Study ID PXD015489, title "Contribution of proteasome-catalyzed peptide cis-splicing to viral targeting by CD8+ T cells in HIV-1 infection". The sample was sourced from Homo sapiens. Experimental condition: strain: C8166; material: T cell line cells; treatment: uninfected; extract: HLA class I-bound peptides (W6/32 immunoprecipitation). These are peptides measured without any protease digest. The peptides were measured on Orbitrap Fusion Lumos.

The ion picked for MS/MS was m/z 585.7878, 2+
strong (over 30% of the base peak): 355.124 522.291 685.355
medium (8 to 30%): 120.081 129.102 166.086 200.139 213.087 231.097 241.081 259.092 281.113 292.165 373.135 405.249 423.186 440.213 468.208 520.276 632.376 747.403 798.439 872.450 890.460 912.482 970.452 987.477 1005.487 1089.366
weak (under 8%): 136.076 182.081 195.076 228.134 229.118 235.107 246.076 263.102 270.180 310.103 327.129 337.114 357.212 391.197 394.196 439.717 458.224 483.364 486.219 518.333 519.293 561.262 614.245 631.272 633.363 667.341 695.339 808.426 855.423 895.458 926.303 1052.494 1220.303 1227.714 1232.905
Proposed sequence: EENIYKIDF
Est. probability: 0.99
Other candidates: none
Mods: none | Monoisotopic mass: 1169.5605 Da | Error: +0.5 ppm | Matched intensity: 75% | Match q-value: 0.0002 | Source protein: Protein unc-119 homolog A (UNC119, Q13432) | Location: 80-88 | Observed mass: 1169.561 Da | Order taken from the database: none
Marked peaks: imm F 120.08, imm Y 136.08, y1 166.09, int NI-28 200.14, int NI 228.13, int ID 229.12, a2 231.10, b2-18 241.08, b2 259.09, y2-18 263.10, y2 281.11, int YK 292.17, b3-18 355.12, int KID 357.21, b3 373.14, int NIY 391.20, y3 394.20, int IYK 405.25, a4 458.22, b4-18 468.21, b4 486.22, int IYKI 518.33, int NIYK 519.29, int YKID 520.28, y4 522.29, b5-18 631.27, y5-18 667.34, y5 685.36, y6 798.44, b7-18 872.45, b7 890.46, y7-17 895.46, y7 912.48, b8-18 987.48, b8 1005.49